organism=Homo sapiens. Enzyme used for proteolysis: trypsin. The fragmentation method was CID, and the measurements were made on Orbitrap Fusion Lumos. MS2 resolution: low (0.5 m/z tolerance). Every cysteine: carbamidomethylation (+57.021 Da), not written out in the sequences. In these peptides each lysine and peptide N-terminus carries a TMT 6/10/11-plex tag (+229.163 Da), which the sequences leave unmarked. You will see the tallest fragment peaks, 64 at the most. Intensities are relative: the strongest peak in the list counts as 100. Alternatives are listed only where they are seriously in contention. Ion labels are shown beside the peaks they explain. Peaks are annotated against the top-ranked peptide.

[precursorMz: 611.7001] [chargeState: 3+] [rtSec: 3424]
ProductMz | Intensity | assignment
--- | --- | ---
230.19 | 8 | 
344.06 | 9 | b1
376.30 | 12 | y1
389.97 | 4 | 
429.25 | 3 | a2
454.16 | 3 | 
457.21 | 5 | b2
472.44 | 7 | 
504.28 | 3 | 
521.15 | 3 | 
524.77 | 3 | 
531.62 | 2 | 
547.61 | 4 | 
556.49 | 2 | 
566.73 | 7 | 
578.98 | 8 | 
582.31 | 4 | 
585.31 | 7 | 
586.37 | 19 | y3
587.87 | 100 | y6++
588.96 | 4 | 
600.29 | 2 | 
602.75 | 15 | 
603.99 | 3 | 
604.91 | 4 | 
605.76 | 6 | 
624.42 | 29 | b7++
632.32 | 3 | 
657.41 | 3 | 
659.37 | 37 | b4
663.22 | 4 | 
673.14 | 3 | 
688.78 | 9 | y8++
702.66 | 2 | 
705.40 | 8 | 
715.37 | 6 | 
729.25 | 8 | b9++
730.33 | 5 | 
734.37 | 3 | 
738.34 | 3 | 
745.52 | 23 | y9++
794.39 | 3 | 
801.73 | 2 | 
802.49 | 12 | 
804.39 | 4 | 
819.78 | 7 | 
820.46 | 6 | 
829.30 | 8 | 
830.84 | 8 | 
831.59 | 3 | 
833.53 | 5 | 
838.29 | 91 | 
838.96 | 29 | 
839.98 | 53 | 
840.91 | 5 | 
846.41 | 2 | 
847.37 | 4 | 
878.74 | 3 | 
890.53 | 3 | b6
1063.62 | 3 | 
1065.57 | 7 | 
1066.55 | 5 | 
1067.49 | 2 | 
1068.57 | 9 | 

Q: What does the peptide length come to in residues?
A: Number of residues: 10.

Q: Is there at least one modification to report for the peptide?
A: No reportable modification.

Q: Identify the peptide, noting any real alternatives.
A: NLSDACKPLK
ID confidence: 99%